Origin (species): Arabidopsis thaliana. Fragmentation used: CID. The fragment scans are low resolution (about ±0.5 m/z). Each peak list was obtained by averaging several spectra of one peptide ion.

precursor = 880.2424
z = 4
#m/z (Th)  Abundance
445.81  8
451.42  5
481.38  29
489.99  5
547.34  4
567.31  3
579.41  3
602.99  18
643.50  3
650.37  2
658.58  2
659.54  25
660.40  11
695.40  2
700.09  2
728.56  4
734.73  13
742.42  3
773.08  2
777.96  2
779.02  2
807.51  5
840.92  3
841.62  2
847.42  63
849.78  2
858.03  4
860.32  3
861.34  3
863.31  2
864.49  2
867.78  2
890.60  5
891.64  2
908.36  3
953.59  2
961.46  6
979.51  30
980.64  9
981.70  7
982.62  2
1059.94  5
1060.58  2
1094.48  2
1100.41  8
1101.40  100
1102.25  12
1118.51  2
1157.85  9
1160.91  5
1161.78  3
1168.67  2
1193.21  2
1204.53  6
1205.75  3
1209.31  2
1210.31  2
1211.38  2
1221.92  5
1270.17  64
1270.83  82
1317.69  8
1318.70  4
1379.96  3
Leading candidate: [+304.2054]-ELLFTAPGALPC[+57.0215]LSGVILFEETLYQK[+304.2054]
Certainty: high
Other possibilities: n/a
Molecular formula: C150[13C]14H261N35[15N]2O45S
Intensity explained: 48%
Backbone bonds with an ion: 11 of 25
Protein: Fructose-bisphosphate aldolase 8, cytosolic (FBA8, Q9LF98)
Location: 57-82
Organism: Arabidopsis thaliana
Order not shown by the fragments: E1-L2, L3-F4, P11-L23
Marked peaks: y1 at 451.42 | b2 at 547.34 | y2 at 579.41 | b9++ at 602.99 | b10++ at 659.54 | y3 at 742.42 | b4 at 807.51 | b5 at 908.36 | b6-H2O at 961.46 | b6 at 979.51 | b6 isotope at 980.64 | y16++ at 1101.40 | y17++ at 1157.85 | y18++ at 1193.21 | b9 at 1204.53 | y19++ at 1221.92 | y20++ at 1270.17 | b10 at 1317.69 | b10 isotope at 1318.70